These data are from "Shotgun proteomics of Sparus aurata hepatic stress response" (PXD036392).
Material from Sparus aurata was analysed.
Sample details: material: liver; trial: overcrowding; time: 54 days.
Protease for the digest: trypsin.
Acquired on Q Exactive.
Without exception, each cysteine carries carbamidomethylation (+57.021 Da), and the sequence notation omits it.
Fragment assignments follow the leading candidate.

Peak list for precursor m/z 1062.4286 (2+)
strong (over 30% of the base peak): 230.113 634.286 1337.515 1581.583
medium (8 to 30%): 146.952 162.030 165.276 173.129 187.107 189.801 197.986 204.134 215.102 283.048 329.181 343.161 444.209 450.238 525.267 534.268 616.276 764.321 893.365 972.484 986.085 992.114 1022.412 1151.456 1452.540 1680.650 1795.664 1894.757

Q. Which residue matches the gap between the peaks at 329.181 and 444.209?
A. They sit 115.028 apart, and that matches aspartate (D) (residue mass 115.027).

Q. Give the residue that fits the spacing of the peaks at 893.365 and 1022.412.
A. Measured gap 129.047 versus residue mass 129.043: a match to glutamate (E).

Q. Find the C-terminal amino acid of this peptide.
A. It is lysine (K).

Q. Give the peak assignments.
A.
| m/z | ion |
|---|---|
| 204.13 | y2 +GK |
| 534.27 | y5 +AQM |
| 764.32 | y7 +DD |
| 893.37 | y8 +E |
| 1022.41 | y9 +E |
| 1151.46 | y10 +E |
| 1337.52 | y12 +GE |
| 1452.54 | y13 +N(deam) |
| 1581.58 | y14 +E |
| 1680.65 | y15 +V |
| 1795.66 | y16 +D |
| 1894.76 | y17 +V |
| 230.11 | b2 +TQ |
| 329.18 | b3 +V |
| 444.21 | b4 +D |
| 187.11 | y2-NH3 |
| 525.27 | b5-H2O |
| 215.10 | int. VD |
| 343.16 | int. QVD |

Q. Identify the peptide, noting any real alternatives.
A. TQVDVEN(deam)GEEEEDDAQMGK (prob. 99%)

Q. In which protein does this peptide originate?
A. Lamin B2 (LMNB2, A0A671Y0Q6), residues 547 to 565.

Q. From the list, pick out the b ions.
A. b2, b3 and b4.

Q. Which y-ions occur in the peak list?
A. y2, y5, y7, y8, y9, y10, y12, y13, y14, y15, y16 and y17.